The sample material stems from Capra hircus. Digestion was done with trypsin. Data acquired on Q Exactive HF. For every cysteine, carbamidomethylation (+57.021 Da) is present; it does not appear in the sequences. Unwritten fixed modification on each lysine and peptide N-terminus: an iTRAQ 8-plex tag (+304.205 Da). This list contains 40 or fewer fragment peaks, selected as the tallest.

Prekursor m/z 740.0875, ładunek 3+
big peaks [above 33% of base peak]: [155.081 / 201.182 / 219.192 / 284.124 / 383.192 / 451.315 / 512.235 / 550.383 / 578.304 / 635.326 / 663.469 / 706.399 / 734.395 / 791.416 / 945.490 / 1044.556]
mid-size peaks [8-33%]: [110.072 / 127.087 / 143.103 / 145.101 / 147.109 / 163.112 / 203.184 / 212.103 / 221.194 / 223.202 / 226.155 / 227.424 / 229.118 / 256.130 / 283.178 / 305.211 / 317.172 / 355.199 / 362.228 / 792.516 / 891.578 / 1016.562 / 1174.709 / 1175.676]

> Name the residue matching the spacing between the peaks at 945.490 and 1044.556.
With a residue mass of 99.068, valine (V) matches the gap of 99.066.

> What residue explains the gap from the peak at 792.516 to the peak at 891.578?
The residue matching the gap of 99.062 is valine (V), residue mass 99.068.

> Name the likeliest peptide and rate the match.
GTDGVGPGVPGEVEIVK
Probability: 0.99
Other contenders: none

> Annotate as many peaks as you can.
int GP-CO: 127.087
int GP: 155.081
int GPG: 212.103
int EV: 229.118
int PGE: 284.124
cleaved tag: 305.211
b1: 362.228
int VPGE: 383.192
y1: 451.315
int PGEVE: 512.235
y2: 550.383
b3: 578.304
b4: 635.326
y3: 663.469
a5: 706.399
b5: 734.395
b6: 791.416
y4: 792.516
y5: 891.578
b8: 945.490
a9: 1016.562
b9: 1044.556

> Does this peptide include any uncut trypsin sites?
No.